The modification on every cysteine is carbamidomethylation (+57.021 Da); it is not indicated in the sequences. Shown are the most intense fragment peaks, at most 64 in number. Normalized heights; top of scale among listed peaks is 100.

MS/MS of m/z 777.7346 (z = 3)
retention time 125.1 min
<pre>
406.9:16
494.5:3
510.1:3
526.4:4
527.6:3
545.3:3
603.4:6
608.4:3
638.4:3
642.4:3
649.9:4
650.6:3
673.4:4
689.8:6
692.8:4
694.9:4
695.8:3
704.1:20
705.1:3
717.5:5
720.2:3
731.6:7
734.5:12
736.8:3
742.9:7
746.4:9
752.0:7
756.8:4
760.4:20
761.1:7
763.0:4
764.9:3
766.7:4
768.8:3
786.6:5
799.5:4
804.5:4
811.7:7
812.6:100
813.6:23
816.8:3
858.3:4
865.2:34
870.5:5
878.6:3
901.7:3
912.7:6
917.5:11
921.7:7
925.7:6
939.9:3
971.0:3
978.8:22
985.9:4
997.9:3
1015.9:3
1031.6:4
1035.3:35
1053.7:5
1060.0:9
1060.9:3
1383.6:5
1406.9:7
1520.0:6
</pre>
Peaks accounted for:
- 812.6: y7
- 406.9: y7^2
- 925.7: y8 +I
- 731.6: y12^2
- 865.2: y14^2 +MK[+8.0142]
- 921.7: y15^2 +I
- 978.8: y16^2 +N
- 1035.3: y17^2 +I
- 603.4: b5
- 734.5: b6 +M
- 870.5: b7 +K[+8.0142]
- 1406.9: b11
- 704.1: b11^2
- 1520.0: b12 +I
- 760.4: b12^2
- 717.5: b6-NH3
- 813.6: y7 isotope
Candidates:
* MMINIMK[+8.0142]PEYFIPVQGEFK[+8.0142]: 99%
Elemental formula: C96[13C]12H167N19[15N]4O27S3 | Theoretical neutral mass: 2330.1848 Da | Error: -1.2 ppm | Matched intensity: 62% | Bond coverage: 8 of 18 | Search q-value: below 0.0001 | Organism: Staphylococcus aureus

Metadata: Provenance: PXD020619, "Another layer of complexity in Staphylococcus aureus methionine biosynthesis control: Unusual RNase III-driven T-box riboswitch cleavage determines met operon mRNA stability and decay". Material from Staphylococcus aureus subsp. aureus str. Newman was analysed. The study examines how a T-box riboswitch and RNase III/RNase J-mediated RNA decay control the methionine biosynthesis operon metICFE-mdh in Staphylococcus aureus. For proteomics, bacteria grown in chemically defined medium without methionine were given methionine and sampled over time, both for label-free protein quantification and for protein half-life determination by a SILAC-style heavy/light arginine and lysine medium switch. The digest was prepared with trypsin. Dissociation method: CID. MS2 resolution: low (0.5 m/z tolerance).